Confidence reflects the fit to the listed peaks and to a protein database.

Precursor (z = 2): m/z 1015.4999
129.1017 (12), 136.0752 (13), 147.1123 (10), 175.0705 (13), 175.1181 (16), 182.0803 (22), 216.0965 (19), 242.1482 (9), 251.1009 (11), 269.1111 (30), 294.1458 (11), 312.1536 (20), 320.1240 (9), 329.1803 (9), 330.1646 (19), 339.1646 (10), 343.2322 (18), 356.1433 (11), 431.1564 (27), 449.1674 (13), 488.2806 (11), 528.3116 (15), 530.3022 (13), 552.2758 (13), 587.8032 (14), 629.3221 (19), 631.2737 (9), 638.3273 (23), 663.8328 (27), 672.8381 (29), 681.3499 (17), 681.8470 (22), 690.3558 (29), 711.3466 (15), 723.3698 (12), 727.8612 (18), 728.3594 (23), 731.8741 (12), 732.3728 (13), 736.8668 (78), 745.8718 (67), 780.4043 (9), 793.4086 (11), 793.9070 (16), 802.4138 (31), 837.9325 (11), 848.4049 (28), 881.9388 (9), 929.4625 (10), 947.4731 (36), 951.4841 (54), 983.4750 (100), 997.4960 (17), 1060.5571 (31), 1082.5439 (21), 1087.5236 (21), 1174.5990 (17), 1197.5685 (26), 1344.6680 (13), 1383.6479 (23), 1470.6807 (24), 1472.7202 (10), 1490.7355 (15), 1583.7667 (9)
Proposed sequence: ESLIMHHVLNTSQLASSY (99%)
PTMs: none | Intensity explained: 51% | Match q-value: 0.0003 | Observed mass: 2028.985 Da | Termini: one end was not made by the enzyme | Residues the ladder does not order: E1-L3, I4-H6
Annotation: [(736.8668, "b13-H2O++"), (745.8718, "b13++"), (947.4731, "b8+"), (1060.5571, "b9+"), (802.4138, "b14++"), (269.1111, "y2+"), (672.8381, "b12-H2O++"), (848.4049, "b7+"), (638.3273, "b11++"), (681.8470, "b12++"), (182.0803, "y1+"), (312.1536, "b3-H2O+"), (330.1646, "b3+"), (216.0965, "internal NT"), (629.3221, "b11-H2O++"), (1174.5990, "b10+"), (793.9070, "b14-NH3++"), (1490.7355, "b13+"), (711.3466, "b6+"), (587.8032, "b10++"), (175.0705, "internal SS"), (1344.6680, "b12-H2O+"), (136.0752, "Y immonium"), (356.1433, "y3+"), (837.9325, "b15++"), (793.4086, "b14-H2O++"), (251.1009, "y2-H2O+"), (929.4625, "b8-H2O+"), (1472.7202, "b13-H2O+"), (242.1482, "internal QL"), (329.1803, "internal LNT")]

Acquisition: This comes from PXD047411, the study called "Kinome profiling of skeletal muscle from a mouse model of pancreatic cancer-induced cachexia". The sample was taken from Mus musculus. Sample details: strain: C57BL/6J; material: quadriceps muscle; extract: multiplexed kinase inhibitor bead enrichment. The digestion used trypsin. For these measurements the instrument was Q Exactive HF and fragmentation was done by HCD.